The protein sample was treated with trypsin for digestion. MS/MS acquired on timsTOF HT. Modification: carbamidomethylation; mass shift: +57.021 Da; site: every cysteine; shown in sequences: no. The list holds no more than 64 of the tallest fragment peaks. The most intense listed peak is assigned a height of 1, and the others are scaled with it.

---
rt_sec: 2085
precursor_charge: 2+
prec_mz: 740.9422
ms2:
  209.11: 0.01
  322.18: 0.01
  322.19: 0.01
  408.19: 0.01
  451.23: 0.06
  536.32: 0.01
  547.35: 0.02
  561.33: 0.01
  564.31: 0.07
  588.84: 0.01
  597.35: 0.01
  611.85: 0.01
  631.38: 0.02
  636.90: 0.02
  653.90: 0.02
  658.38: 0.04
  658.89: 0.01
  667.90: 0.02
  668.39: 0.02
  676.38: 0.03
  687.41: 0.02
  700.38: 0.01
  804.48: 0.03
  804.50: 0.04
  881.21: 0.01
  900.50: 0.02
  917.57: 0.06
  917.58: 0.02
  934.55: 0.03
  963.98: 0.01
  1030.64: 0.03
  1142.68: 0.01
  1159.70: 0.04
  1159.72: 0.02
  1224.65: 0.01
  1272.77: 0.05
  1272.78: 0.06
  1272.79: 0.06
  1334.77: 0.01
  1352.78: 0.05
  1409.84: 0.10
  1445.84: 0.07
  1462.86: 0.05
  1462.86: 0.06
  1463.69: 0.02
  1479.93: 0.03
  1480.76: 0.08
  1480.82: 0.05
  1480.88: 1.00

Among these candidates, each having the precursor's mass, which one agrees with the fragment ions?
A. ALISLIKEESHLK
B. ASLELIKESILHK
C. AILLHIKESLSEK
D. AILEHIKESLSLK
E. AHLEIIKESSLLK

AHLEIIKESSLLK, listed as E. b and y ions matched to peaks: 2 for A, 2 for B, 2 for C, 8 for D and 14 for E.

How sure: 99%
Fragment matches:
- 1480.88: precursor
- 1409.84: y12
- 564.31: b5
- 1272.78: y11
- 917.57: y8
- 451.23: b4
- 1159.70: y10
- 658.38: y6-H2O
- 804.48: y7
- 1030.64: y9
- 934.55: b8
- 676.38: y6
- 547.35: y5
- 636.90: y11++
- 1334.77: b12
- 322.18: b3
- 1142.68: y10-NH3
- 536.32: a5
- 658.89: b12-H2O++